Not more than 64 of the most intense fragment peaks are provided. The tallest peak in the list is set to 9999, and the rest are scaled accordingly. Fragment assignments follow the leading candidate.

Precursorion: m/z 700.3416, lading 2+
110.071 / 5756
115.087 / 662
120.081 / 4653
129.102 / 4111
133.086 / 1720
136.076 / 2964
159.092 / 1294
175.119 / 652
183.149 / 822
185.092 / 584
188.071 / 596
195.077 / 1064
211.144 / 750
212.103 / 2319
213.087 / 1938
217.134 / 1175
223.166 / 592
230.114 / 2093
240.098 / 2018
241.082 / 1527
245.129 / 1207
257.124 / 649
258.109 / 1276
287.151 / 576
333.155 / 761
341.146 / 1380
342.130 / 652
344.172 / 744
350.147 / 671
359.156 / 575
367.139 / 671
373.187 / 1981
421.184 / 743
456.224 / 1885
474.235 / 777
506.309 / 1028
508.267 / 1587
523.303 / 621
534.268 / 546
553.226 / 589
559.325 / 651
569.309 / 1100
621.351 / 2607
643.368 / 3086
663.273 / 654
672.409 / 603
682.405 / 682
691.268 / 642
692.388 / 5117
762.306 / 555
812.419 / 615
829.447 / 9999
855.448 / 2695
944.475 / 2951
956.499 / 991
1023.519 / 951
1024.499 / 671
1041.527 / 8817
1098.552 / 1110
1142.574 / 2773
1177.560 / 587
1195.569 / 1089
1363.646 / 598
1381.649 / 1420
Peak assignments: y3 508.267 | y4 621.351 | y5 692.388 | y6 829.447 | y7 944.475 | y8 1041.527 | y9 1142.574 | b2 258.109 | b3 359.156 | y2-NH3 344.172 | y6-NH3 812.419 | y8-H2O 1023.519 | y8-NH3 1024.499 | b2-H2O 240.098 | b2-NH3 241.082 | b3-H2O 341.146 | b3-NH3 342.130 | b5-H2O 553.226 | b6-NH3 691.268 | b7-NH3 762.306 | a2 230.114 | internal-PD-CO 185.092 | internal-PD 213.087 | internal-PDH 350.147 | internal-PDHA 421.184 | internal-PDHAI 534.268 | imm. H 110.071 | imm. F 120.081 | imm. W 159.092
Possible identities: {"QETPDHAIFRW": "secure"}
Modifications: none
Calculated mass: 1398.6680 Da
Protein's organism: Homo sapiens

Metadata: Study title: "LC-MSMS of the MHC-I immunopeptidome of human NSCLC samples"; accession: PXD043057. The origin of the sample is Homo sapiens. Conditions of this sample: material: lung tumor tissue; clinical group: non-small cell lung carcinoma; extract: MHC class I immunoprecipitation (W6/32), eluted peptides. Prep note: protease digestion skipped. MS/MS acquired on orbitrap.